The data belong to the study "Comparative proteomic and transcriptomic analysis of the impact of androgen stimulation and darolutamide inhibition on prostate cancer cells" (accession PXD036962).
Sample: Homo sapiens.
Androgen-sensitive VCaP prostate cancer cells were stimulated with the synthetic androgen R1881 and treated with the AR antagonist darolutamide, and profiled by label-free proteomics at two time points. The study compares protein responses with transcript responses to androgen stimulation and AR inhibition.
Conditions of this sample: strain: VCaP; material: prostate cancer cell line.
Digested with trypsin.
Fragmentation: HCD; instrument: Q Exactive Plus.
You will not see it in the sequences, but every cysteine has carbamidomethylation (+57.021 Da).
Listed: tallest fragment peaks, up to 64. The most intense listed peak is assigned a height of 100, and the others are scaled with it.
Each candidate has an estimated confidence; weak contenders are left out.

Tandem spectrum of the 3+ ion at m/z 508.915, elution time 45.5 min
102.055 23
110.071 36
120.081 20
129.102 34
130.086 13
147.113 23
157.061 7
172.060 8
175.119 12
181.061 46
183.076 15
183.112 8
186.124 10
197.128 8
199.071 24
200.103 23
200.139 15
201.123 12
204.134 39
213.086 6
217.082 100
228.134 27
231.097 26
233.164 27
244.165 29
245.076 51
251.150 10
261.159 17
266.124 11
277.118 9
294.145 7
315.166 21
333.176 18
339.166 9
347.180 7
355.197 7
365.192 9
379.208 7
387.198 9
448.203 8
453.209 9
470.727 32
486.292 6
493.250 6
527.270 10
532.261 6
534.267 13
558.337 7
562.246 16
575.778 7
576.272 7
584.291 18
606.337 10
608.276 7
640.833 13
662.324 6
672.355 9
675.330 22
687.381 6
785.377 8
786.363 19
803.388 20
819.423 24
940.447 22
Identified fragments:
- 147.113: y1 +K
- 204.134: y2 +G
- 333.176: y3 +E
- 448.203: y4 +D
- 562.246: y5 +N
- 675.330: y6 +L
- 803.388: y7 +Q
- 940.447: y8 +H
- 470.727: y8(2+)
- 527.270: y9(2+) +L
- 584.291: y10(2+) +N
- 640.833: y11(2+) +I
- 245.076: b2 +DE
- 129.102: y1-H2O
- 130.086: y1-NH3
- 186.124: y2-H2O
- 315.166: y3-H2O
- 785.377: y7-H2O
- 786.363: y7-NH3
- 575.778: y10-NH3(2+)
- 217.082: a2
- 200.139: internal-IN-CO
- 228.134: internal-IN
- 251.150: internal-LH
- 266.124: internal-HQ
- 365.192: internal-NLH
- 379.208: internal-LHQ
- 493.250: internal-NLHQ
- 102.055: E immonium
- 110.071: H immonium
Proposed sequence: DEINLHQLNDEGK, confident
Modified residues: none
Share of listed intensity explained: 59%
Cleavages seen: 11 of 12
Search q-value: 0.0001
Protein match: Protein prune homolog 2 (PRUNE2, Q8WUY3)
Taxon: Homo sapiens
Observed mass: 1523.723 Da
Stretches of unproven order: D1-E2